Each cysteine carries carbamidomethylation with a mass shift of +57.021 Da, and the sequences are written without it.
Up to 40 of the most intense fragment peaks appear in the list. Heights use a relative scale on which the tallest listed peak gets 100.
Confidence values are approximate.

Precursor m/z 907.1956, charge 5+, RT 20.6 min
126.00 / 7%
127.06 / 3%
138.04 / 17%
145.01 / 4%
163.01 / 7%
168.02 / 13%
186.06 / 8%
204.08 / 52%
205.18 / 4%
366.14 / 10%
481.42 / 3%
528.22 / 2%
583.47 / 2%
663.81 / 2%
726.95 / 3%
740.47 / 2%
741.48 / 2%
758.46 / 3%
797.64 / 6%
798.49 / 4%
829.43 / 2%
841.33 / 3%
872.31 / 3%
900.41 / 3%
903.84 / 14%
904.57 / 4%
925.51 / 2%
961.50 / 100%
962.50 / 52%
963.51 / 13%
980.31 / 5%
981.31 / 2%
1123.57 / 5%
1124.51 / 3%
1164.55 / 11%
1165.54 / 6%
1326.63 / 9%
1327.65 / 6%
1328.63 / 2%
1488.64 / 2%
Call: unassigned

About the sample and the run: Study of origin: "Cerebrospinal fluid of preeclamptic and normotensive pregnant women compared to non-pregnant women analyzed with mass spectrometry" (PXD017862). In terms of species, the sample is from Homo sapiens. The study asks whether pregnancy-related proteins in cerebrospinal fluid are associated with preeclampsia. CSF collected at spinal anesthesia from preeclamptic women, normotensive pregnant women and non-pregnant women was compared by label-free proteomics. The sample was digested using trypsin. The peptide ions were fragmented by HCD; the mass spectrometer was Orbitrap Fusion Lumos. Fragment tolerance: 0.5 m/z.